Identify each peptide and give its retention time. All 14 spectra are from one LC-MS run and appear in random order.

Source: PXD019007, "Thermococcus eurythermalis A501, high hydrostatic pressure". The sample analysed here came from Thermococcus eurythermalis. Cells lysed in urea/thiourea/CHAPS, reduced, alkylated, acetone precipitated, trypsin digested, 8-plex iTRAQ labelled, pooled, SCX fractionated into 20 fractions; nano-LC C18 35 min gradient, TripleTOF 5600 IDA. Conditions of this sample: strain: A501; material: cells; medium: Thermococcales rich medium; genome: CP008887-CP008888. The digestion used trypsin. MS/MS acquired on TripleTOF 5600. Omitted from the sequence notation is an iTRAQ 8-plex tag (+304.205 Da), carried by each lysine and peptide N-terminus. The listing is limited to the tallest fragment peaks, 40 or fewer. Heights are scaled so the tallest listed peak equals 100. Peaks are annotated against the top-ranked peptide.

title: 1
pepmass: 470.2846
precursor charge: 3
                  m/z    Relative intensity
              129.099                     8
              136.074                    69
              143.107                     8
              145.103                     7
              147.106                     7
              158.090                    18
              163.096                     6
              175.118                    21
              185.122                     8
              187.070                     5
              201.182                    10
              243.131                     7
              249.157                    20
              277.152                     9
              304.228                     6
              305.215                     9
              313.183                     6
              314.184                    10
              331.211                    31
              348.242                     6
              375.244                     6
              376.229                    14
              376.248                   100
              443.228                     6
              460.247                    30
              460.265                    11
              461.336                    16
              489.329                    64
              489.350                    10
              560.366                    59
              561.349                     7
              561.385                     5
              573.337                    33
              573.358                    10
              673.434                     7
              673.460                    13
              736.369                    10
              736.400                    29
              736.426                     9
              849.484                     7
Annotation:
175.118 → y1
331.211 → y3
460.247 → y4
573.337 → y5
736.400 → y6
849.484 → y7
376.248 → b1
489.329 → b2
560.366 → b3
673.460 → b4
158.090 → y1-17
314.184 → y3-17
443.228 → y4-17
461.336 → a2
187.070 → int(EG)
249.157 → int(LY-28)
277.152 → int(LY)
136.074 → imm Y
Candidate peptides:
  AIALYIEGVR (confidence 99%)
tR = 36.9 min

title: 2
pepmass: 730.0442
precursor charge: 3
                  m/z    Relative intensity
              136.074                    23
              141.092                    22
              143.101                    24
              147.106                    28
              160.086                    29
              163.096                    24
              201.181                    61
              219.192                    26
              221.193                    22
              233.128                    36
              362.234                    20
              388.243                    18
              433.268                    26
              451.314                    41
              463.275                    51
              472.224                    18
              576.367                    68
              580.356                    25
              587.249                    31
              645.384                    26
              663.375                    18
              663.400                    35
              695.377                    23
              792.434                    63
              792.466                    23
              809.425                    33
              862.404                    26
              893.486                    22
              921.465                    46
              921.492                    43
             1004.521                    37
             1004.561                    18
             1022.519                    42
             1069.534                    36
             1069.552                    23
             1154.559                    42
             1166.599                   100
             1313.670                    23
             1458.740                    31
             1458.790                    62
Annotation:
451.314 → y1
580.356 → y2
695.377 → y3
809.425 → y4
1069.552 → y6
1166.599 → y7
463.275 → b2
576.367 → b3
663.400 → b4
792.434 → b5
921.492 → b6
1022.519 → b7
645.384 → b4-18
1004.521 → b7-18
893.486 → a6
136.074 → imm Y
Candidate peptides:
  TGLSEETPPYNDEK (confidence 99%)
tR = 17.3 min

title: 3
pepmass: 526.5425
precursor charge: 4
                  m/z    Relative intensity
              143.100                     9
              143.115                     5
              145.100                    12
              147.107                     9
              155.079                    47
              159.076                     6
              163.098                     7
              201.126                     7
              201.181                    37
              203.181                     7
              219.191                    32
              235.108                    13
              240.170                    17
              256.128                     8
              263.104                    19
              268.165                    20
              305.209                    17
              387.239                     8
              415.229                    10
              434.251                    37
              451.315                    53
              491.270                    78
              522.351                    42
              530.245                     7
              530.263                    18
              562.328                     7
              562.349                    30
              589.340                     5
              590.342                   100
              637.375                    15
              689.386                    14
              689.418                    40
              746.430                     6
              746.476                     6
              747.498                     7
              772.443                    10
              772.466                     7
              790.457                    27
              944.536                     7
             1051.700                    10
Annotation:
451.315 → y1
522.351 → y2
637.375 → y3
434.251 → b1
491.270 → b2
590.342 → b3
689.418 → b4
790.457 → b5
944.536 → b7
772.443 → b5-18
562.349 → a3
155.079 → int(PG)
256.128 → int(TPG)
268.165 → int(PGI)
415.229 → int(PGIF)
305.209 → whole tag
Candidate peptides:
  EGVVTPGIFDFDAK (confidence 99%)
tR = 36.0 min

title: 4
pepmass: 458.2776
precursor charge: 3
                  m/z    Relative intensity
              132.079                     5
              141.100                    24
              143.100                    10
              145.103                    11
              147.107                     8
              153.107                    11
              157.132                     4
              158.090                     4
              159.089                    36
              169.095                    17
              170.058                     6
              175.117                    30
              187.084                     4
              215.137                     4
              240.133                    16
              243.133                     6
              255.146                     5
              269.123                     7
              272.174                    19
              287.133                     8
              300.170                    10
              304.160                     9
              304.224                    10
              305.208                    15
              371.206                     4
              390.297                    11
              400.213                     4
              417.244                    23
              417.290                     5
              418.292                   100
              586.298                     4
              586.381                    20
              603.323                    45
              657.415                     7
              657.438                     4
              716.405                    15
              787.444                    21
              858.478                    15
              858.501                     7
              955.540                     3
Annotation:
175.117 → y1
304.160 → y2
417.244 → y3
603.323 → y4
716.405 → y5
787.444 → y6
858.478 → y7
955.540 → y8
418.292 → b1
586.381 → b3
657.415 → b4
158.090 → y1-17
287.133 → y2-17
400.213 → y3-17
586.298 → y4-17
390.297 → a1
141.100 → int(PA-28)
169.095 → int(PA)
215.137 → int(IE-28)
240.133 → int(PAA)
243.133 → int(IE)
272.174 → int(LW-28)
300.170 → int(LW)
371.206 → int(ALW)
159.089 → imm W
Candidate peptides:
  LPAALWIER (confidence 99%)
tR = 38.0 min

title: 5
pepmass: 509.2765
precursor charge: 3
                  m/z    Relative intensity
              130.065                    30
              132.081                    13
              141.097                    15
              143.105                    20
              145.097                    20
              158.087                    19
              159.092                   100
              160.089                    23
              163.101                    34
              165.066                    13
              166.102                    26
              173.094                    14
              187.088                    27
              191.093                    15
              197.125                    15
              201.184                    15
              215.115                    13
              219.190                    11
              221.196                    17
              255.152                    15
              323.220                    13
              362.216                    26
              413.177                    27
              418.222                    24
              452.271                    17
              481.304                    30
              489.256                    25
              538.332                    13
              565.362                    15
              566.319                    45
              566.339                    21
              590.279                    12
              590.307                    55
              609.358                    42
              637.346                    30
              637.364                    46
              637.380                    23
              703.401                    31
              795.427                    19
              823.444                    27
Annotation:
418.222 → y3
489.256 → y4
590.307 → y5
703.401 → y6
566.319 → b3
637.364 → b4
823.444 → b5
215.115 → y2-17
481.304 → a2
538.332 → a3
145.097 → int(TA-28)
173.094 → int(TA)
159.092 → imm W
Candidate peptides:
  GFGAWITAWGR (confidence 99%)
tR = 43.3 min

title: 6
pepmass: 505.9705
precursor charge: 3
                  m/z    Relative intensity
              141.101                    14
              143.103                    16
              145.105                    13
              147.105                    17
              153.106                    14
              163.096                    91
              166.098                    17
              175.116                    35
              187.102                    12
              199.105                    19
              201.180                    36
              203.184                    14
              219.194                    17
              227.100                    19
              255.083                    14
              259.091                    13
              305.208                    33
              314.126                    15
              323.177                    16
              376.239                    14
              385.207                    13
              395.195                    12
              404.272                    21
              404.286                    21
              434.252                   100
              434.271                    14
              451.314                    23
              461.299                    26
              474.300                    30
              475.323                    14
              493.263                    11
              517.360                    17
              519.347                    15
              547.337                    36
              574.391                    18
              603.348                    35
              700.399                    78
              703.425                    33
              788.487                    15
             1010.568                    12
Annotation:
175.116 → y1
474.300 → y4
603.348 → y5
700.399 → y6
434.252 → b1
547.337 → b2
703.425 → b4
519.347 → a2
305.208 → whole tag
Candidate peptides:
  EIVGLPESVLR (confidence 99%)
tR = 33.5 min

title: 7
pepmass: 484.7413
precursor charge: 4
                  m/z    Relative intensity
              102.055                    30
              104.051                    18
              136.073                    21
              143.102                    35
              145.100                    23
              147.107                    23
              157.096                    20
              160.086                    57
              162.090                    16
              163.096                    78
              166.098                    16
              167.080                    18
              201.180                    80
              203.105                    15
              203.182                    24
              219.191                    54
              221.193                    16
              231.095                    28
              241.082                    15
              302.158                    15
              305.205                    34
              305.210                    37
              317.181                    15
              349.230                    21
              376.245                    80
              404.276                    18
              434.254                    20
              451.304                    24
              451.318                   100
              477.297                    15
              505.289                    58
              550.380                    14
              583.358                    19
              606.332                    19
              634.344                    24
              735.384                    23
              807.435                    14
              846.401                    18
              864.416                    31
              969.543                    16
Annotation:
451.318 → y1
376.245 → b1
505.289 → b2
634.344 → b3
735.384 → b4
864.416 → b5
846.401 → b5-18
477.297 → a2
606.332 → a3
102.055 → imm E
104.051 → imm M
305.210 → whole tag
Candidate peptides:
  AEETEMTEEMK (confidence 99%)
tR = 18.1 min

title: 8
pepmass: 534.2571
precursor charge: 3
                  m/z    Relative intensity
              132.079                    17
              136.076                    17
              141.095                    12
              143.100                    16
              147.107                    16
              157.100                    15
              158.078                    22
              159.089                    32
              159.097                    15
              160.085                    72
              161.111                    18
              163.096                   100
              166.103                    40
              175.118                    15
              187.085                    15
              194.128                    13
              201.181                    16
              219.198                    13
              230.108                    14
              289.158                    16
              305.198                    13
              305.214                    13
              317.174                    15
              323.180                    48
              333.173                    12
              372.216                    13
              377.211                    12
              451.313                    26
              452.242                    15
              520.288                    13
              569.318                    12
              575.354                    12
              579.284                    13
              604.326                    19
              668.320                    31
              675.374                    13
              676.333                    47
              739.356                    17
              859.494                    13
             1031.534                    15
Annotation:
175.118 → y1
377.211 → y3
676.333 → y6
452.242 → b1
668.320 → b3
739.356 → b4
604.326 → b3-64
159.089 → imm W
Candidate peptides:
  M(ox)TDAWPSDTTR (confidence 99%)
tR = 14.4 min

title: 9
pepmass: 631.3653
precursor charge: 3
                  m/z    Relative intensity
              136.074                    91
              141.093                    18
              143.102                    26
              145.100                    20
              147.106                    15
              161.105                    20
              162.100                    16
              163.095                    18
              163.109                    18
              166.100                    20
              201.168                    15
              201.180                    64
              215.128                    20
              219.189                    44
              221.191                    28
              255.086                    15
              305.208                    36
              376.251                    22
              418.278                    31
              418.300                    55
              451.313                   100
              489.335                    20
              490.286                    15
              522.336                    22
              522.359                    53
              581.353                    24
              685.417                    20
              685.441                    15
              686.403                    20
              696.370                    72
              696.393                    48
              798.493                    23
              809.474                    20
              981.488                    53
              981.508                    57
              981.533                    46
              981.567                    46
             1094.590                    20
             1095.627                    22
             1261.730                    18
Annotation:
451.313 → y1
522.359 → y2
685.417 → y3
798.493 → y4
418.300 → b1
581.353 → b2
696.393 → b3
809.474 → b4
981.508 → b6
1094.590 → b7
136.074 → imm Y
305.208 → whole tag
Candidate peptides:
  IYDIGDIIYAK (confidence 99%)
tR = 42.2 min

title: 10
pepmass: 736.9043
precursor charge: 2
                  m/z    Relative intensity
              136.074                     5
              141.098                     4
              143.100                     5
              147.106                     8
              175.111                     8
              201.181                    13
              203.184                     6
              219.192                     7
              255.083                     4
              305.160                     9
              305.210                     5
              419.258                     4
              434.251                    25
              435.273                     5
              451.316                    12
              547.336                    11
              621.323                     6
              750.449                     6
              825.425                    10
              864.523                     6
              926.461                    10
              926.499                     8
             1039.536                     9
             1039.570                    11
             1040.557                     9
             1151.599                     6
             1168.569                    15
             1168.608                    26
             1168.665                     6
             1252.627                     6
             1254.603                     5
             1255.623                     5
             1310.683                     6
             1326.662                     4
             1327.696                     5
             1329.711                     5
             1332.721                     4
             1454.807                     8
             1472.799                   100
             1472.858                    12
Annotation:
435.273 → y3
621.323 → y5
825.425 → y7
926.461 → y8
1039.570 → y9
434.251 → b1
547.336 → b2
1151.599 → b8
305.160 → y2-17
1472.799 → precursor
305.210 → whole tag
Candidate peptides:
  ELTGFGEIFR (confidence 99%)
tR = 37.8 min

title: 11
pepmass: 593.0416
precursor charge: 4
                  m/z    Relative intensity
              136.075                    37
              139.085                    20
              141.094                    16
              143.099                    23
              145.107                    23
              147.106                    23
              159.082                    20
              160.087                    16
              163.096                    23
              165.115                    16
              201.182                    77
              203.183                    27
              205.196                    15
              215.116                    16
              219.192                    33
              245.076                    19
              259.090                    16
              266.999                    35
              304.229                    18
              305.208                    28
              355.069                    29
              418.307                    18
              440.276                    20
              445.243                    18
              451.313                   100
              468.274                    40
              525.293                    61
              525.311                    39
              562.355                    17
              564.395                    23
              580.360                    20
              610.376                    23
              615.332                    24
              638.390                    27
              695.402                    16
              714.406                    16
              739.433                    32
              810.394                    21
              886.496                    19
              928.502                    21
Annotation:
451.313 → y1
580.360 → y2
468.274 → b1
525.293 → b2
638.390 → b3
739.433 → b4
886.496 → b5
562.355 → y2-18
440.276 → a1
610.376 → a3
136.075 → imm Y
Candidate peptides:
  YGITFNADELMDDEK (confidence 90%)
tR = 35.1 min

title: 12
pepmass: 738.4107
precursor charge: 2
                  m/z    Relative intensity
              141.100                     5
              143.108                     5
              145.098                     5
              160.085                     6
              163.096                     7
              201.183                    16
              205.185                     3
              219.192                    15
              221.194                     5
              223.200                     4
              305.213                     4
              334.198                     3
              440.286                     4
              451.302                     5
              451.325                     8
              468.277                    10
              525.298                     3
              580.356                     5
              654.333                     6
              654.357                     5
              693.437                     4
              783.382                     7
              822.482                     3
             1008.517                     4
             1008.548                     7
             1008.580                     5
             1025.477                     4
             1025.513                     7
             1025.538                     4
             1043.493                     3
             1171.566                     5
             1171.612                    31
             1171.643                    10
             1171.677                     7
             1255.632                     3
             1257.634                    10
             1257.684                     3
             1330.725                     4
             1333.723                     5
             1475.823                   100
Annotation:
451.325 → y1
580.356 → y2
693.437 → y3
822.482 → y4
1008.548 → y6
468.277 → b1
525.298 → b2
654.333 → b3
783.382 → b4
1025.513 → b6
440.286 → a1
1475.823 → precursor
305.213 → whole tag
Candidate peptides:
  YGEELEK (confidence 99%)
tR = 16.2 min

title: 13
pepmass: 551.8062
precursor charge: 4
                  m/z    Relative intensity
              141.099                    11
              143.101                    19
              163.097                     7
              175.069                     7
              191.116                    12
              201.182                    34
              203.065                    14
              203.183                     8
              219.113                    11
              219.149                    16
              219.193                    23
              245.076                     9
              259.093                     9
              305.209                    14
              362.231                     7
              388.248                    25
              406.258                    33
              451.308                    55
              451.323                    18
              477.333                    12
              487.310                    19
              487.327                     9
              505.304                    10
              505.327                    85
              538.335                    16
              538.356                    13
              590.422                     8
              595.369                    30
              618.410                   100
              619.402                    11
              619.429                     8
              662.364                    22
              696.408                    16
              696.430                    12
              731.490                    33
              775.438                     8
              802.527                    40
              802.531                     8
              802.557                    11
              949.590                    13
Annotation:
451.323 → y1
538.356 → y2
595.369 → y3
696.430 → y4
406.258 → b1
505.327 → b2
618.410 → b3
731.490 → b4
802.531 → b5
949.590 → b6
487.327 → b2-18
477.333 → a2
590.422 → a3
175.069 → int(SD-28)
191.116 → int(AF-28)
203.065 → int(SD)
219.113 → int(AF)
245.076 → int(DE)
259.093 → int(EE)
305.209 → whole tag
Candidate peptides:
  TVILAFVSDEETGSK (confidence 99%)
tR = 39.9 min

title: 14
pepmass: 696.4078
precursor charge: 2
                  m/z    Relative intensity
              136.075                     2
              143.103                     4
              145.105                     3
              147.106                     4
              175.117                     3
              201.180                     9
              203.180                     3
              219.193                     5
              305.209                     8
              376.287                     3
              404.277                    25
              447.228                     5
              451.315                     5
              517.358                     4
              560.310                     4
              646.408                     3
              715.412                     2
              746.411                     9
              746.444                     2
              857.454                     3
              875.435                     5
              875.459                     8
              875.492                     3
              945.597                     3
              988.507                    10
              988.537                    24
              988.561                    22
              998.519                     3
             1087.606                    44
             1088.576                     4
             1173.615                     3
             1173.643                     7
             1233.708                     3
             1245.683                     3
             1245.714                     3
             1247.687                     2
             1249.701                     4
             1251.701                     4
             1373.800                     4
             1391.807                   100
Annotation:
175.117 → y1
447.228 → y4
560.310 → y5
746.411 → y7
875.459 → y8
988.537 → y9
404.277 → b1
517.358 → b2
646.408 → b3
945.597 → b6
857.454 → y8-18
715.412 → b4-18
376.287 → a1
1391.807 → precursor
305.209 → whole tag
Candidate peptides:
  VIESVLSQGR (confidence 99%)
tR = 34.0 min